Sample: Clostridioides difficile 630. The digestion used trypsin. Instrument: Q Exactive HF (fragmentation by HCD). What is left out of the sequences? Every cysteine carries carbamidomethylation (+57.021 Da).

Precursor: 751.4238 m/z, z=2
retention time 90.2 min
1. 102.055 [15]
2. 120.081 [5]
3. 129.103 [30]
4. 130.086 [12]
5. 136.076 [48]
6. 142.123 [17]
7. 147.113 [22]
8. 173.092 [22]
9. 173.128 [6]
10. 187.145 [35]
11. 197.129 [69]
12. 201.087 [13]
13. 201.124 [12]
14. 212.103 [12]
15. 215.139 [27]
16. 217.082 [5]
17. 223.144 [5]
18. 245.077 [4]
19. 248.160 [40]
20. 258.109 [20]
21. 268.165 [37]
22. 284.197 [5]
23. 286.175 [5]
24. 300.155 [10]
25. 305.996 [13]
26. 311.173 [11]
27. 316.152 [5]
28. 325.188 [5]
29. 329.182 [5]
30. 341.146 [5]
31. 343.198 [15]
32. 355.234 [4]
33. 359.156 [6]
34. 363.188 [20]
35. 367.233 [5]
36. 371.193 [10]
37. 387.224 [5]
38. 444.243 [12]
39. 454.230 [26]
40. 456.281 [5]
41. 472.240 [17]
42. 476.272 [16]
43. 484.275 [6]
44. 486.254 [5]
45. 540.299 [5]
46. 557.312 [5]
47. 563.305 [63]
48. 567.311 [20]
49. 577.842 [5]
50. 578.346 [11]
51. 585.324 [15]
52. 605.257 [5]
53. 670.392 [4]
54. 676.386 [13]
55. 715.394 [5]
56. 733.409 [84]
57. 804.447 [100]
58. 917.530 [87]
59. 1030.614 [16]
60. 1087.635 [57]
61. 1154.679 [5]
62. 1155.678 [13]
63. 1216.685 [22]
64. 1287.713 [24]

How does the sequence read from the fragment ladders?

The precursor's neutral mass is 1500.833 Da, given m/z 751.4238 and charge 2+.

y-ion ladder, read starting at the C-terminus, from H2O plus a proton (19.018):
y1 147.113: +128.095 = K
y2 248.160: +101.047 = T
y3 363.188: +115.028 = D
y4 476.272: +113.084 = L/I
y5 563.305: +87.033 = S
y6 676.386: +113.081 = L/I
y7 733.409: +57.023 = G
y8 804.447: +71.038 = A
y9 917.530: +113.083 = L/I
y10 1030.614: +113.084 = L/I
y11 1087.635: +57.021 = G
y12 1216.685: +129.050 = E
y13 1287.713: +71.028 = A
Step from the last y ion to MH+: 214.13 = a gap that may be L/I + T (this step gives no order)

Stepping through the b ions from the N-terminus, beginning from a proton (1.007):
b2 215.139: +214.132 = a gap that may be L/I + T (this step gives no order)
b3 286.175: +71.036 = A
b? 472.240: +186.065 = a gap that may be W, or A + D, or E + G (this step gives no order)
b? 585.324: +113.084 = L/I

Combined: [214.132 Da]AEGLLAGLSLDTK. These steps give only the mass of each gap. L = Leu or Ile.

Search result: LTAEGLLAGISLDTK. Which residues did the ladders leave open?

LT weighs 214.132, for the gap of 214.132.
The whole peptide comes to 1500.840 Da, against 1500.833 measured.

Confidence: 99%
Fragment matches:
| m/z | ion |
|---|---|
| 102.055 | Imm-E |
| 129.103 | y1-H2O |
| 130.086 | y1-NH3 |
| 147.113 | y1 |
| 173.092 | internal-TA |
| 173.128 | internal-IS-CO |
| 187.145 | a2 |
| 197.129 | b2-H2O |
| 201.087 | internal-AE |
| 201.124 | internal-IS |
| 215.139 | b2 |
| 217.082 | internal-DT |
| 248.160 | y2 |
| 258.109 | internal-AEG |
| 268.165 | b3-H2O |
| 284.197 | internal-GLL |
| 286.175 | b3 |
| 300.155 | internal-EGL |
| 316.152 | internal-SLD |
| 329.182 | internal-AGIS |
| 355.234 | internal-GLLA |
| 359.156 | internal-TAEG |
| 363.188 | y3 |
| 371.193 | internal-AEGL |
| 444.243 | a5 |
| 454.230 | b5-H2O |
| 472.240 | b5 |
| 476.272 | y4 |
| 563.305 | y5 |
| 567.311 | b6-H2O |
| 585.324 | b6 |
| 676.386 | y6 |
| 715.394 | y7-H2O |
| 733.409 | y7 |
| 804.447 | y8 |
| 917.530 | y9 |
| 1030.614 | y10 |
| 1087.635 | y11 |
| 1216.685 | y12 |
| 1287.713 | y13 |